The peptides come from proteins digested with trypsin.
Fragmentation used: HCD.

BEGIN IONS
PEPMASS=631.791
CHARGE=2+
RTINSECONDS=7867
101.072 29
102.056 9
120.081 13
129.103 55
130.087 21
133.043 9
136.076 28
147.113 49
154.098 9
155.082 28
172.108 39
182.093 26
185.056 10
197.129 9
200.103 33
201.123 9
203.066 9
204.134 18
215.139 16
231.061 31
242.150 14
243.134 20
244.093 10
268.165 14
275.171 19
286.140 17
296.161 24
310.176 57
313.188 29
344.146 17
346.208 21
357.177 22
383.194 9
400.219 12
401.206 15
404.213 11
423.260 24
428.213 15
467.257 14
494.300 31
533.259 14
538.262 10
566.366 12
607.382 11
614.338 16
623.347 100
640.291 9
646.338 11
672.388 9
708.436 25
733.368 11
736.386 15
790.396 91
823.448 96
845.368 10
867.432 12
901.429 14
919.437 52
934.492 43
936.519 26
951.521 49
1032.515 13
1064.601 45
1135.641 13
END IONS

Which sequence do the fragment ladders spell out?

The neutral mass of the precursor (m/z 631.791, 2+) is 1261.567 Da.

For the y series, read from the C-terminus and start from water plus a proton (19.018):
y1 147.113: +128.095 = K
y3 404.213: +257.100 = maybe A + W, or C(+57.02) + P, or E + Q; order not shown
y4 533.259: +129.046 = E
y5 646.338: +113.079 = L/I
y6 733.368: +87.030 = S
y7 790.396: +57.028 = G
y8 919.437: +129.041 = E
y9 1032.515: +113.078 = L/I
The gap from the last y ion to the whole peptide (MH+) is 230.06, which corresponds to a mass that would fit D + D

b ladder (N-terminus first), start = proton (1.007):
b2 231.061: +230.054 = a mass that would fit D + D
b3 344.146: +113.085 = L/I

Combined: <gap 230.054>LEGSLE<gap 257.100>K. These steps give only the mass of each gap. L = Leu or Ile.

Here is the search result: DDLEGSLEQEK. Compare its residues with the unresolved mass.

230.054 Da is DD, whose residues add up to 230.054.
257.100 Da is QE, whose residues add up to 257.101.
Whole peptide: calculated 1261.567 Da, measured 1261.567.

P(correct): 99%
Assigned peaks: 101.072 [Q immonium] | 102.056 [E immonium] | 129.103 [y_1-H2O] | 130.087 [y_1-NH3] | 147.113 [y_1] | 203.066 [a_2] | 231.061 [b_2] | 344.146 [b_3] | 404.213 [y_3] | 533.259 [y_4] | 646.338 [y_5] | 733.368 [y_6] | 790.396 [y_7] | 901.429 [y_8-H2O] | 919.437 [y_8] | 1032.515 [y_9]